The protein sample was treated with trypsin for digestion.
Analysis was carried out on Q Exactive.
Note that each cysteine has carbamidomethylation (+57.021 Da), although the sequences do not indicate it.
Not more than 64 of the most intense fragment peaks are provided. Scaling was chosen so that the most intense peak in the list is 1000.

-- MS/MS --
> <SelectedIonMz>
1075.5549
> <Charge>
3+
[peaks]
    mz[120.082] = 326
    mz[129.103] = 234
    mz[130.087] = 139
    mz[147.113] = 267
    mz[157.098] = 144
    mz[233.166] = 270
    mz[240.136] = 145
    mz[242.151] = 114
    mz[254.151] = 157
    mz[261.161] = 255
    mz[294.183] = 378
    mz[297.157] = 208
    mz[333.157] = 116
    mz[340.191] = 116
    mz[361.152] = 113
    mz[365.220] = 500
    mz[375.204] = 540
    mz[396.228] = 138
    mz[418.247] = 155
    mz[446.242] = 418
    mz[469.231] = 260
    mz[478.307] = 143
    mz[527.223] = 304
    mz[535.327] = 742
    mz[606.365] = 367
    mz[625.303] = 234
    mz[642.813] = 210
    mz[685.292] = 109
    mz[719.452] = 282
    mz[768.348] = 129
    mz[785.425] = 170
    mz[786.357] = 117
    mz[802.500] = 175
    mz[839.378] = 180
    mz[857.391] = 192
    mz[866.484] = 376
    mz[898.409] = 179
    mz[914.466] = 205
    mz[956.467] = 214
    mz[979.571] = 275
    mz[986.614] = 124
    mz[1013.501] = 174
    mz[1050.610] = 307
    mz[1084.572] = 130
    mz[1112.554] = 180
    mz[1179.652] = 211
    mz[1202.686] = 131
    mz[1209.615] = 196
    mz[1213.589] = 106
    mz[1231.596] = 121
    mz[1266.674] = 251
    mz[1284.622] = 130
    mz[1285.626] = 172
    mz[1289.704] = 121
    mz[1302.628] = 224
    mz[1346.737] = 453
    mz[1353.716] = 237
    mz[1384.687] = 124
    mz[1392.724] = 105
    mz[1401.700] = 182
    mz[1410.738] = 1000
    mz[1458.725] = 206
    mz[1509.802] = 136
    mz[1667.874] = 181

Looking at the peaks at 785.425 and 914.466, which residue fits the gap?
Observed difference: 129.041. Matching residue: glutamate (E). Residue mass: 129.043.

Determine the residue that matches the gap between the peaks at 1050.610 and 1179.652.
The separation is 129.042, consistent with glutamate (E) at residue mass 129.043.

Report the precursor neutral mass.
A neutral mass of 3223.643 Da follows from (m/z − 1.00728) × 3.

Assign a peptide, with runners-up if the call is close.
1. LFNAPLEESETAVGVGTVGSSEAIM[Oxidation]LAGLAFK | 99%

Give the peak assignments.
y(1): 147.11
y(2): 294.18
y(3): 365.22
y(4): 478.31
y(5): 535.33
y(6): 606.37
y(7): 719.45
y(8): 866.48
y(9): 979.57
y(10): 1050.61
y(11): 1179.65
y(12): 1266.67
y(13): 1353.72
y(14): 1410.74
y(15): 1509.80
y(17): 1667.87
b(2): 261.16
b(3): 375.20
b(4): 446.24
b(7): 785.43
b(8): 914.47
b(11): 1231.60
b(12): 1302.63
b(13): 1401.70
b(14): 1458.73
y(1)-H2O: 129.10
y(1)-NH3: 130.09
y(10)-CH4SO: 986.61
y(12)-CH4SO: 1202.69
y(14)-CH4SO: 1346.74
y(14)-H2O: 1392.72
b(11)-H2O: 1213.59
b(12)-H2O: 1284.62
a(2): 233.17
a(4): 418.25
int(VG): 157.10
int(LAG): 242.15
int(FNA): 333.16
int(PLE): 340.19
int(NAPL): 396.23
int(PLEE): 469.23
imm(F): 120.08
b(12)-H2O 13C: 1285.63

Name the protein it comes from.
Glutamate decarboxylase 2 (GAD2, Q42472), residues 106 to 137.